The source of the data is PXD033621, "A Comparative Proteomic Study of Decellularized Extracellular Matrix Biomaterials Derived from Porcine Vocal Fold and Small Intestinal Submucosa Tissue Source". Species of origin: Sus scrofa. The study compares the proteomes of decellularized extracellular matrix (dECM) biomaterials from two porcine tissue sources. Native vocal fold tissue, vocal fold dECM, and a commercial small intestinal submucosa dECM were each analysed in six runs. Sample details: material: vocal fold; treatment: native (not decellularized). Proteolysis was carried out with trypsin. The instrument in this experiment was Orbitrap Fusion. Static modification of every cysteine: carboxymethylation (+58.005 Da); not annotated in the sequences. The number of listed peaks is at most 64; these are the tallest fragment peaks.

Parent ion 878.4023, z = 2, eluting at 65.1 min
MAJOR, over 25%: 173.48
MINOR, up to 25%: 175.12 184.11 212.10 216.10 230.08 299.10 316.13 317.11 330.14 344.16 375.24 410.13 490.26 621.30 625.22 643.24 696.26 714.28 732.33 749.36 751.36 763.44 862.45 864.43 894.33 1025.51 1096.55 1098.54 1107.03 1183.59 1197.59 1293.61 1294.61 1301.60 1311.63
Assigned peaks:
| m/z | ion |
|---|---|
| 175.12 | y1 |
| 216.10 | SQ internal |
| 230.08 | b2 |
| 299.10 | b3-H2O |
| 317.11 | b3 |
| 344.16 | QNT internal |
| 375.24 | y3 |
| 490.26 | y4 |
| 621.30 | y5 |
| 643.24 | b6-NH3 |
| 732.33 | y6-NH3 |
| 749.36 | y6 |
| 862.45 | y7 |
| 1025.51 | y8 |
| 1096.55 | y9 |
| 1197.59 | y10 |
| 1294.61 | y11-NH3 |
| 1311.63 | y11 |
Interpretation: DNSQNTAYLQMN[Deamidated]SLR 0.99
Formula: C71H114N22O28S
Theoretical neutral mass: 1754.7894 Da
Precursor error: +0.4 ppm
Explained intensity: 41%
Cleavages seen: 12 of 14
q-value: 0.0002